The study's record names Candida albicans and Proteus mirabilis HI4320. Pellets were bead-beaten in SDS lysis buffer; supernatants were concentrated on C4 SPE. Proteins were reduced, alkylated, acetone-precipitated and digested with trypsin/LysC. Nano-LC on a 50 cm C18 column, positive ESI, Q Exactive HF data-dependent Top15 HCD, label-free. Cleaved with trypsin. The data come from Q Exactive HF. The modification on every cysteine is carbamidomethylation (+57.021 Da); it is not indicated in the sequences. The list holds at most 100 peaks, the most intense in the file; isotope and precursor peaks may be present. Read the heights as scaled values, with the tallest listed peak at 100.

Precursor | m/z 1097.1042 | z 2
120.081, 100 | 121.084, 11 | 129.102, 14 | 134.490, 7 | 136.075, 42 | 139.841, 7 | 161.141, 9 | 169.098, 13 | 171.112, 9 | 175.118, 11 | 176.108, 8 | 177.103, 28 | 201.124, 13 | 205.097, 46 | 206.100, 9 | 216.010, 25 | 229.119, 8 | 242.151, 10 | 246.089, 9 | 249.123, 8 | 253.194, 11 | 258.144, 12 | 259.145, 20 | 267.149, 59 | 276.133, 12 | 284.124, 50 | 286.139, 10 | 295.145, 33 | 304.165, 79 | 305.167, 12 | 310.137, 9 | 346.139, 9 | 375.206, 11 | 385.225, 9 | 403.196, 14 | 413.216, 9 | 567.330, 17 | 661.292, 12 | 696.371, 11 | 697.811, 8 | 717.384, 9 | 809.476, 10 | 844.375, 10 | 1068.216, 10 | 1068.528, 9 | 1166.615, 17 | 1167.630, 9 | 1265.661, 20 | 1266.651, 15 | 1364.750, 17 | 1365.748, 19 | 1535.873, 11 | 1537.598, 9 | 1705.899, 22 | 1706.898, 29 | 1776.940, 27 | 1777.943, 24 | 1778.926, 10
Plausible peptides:
  GFVIAGGGGIVVVEELEHALAR, high
Modifications: none; Calculated mass: 2192.1954 Da; Mass error: -0.7 ppm; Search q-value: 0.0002; Observed mass: 2192.194 Da
Assignments:
imm(F)	120.081
imm(F) isotope	121.084
int GI	171.112
y1	175.118
a2	177.103
int VE-CO	201.124
b2	205.097
b2 isotope	206.100
int VE	229.119
int IAG	242.151
b3	304.165
b3 isotope	305.167
y5	567.330
y6	696.371
y7	809.476
y10	1166.615
y11	1265.661
y12	1364.750
y12 isotope	1365.748
y17	1705.899
y17 isotope	1706.898
y18	1776.940
y18 isotope	1777.943